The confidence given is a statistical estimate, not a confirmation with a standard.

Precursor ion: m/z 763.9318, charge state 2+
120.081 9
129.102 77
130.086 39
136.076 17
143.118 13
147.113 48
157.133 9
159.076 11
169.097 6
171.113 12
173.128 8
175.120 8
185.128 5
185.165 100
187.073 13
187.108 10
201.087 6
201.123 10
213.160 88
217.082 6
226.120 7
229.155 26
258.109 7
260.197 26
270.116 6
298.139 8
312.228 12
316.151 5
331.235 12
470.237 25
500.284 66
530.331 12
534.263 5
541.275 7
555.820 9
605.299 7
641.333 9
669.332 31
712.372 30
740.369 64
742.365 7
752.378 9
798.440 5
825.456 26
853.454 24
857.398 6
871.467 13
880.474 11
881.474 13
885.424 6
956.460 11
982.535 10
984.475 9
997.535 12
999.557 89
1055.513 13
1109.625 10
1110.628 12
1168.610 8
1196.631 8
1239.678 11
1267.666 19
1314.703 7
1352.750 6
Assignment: VIVTDPRTDAQAIK
Match confidence: firm, 99%
Competing matches: -
Modifications: none
Formula: C66H115N19O22
Calculated monoisotopic mass: 1525.8464 Da
Mass error: +1.7 ppm
Explained intensity: 64%
Cleavages seen: 7 of 13
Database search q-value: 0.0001
From protein: Small ribosomal subunit protein uS2 (RPS0, A0A177E320)
Cleavage: one end was not made by the enzyme
Order not shown by the fragments: V1-I2, T4-D5, P6-D9, A10-Q11
Fragment assignments:
129.102	y1-H2O
130.086	y1-NH3
147.113	y1
157.133	AI-CO internal
159.076	DA-CO internal
173.128	VT-CO internal
185.128	AI internal
185.165	a2
187.073	DA internal
201.123	VT internal
213.160	b2
217.082	TD internal
260.197	y2
298.139	VTD-H2O internal
312.228	b3
316.151	VTD internal
331.235	y3
470.237	TDPR internal
500.284	y9²⁺
530.331	y5
541.275	PRTDA internal
669.332	PRTDAQ internal
982.535	y9-NH3
997.535	b9
999.557	y9
1196.631	b11
1239.678	a12
1267.666	b12
1314.703	y12

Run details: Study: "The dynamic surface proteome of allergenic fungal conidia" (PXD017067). Recorded for this sample: organism: Alternaria alternata; material: resting conidia. Proteolysis: trypsin. Mass spectrometer used: Q Exactive.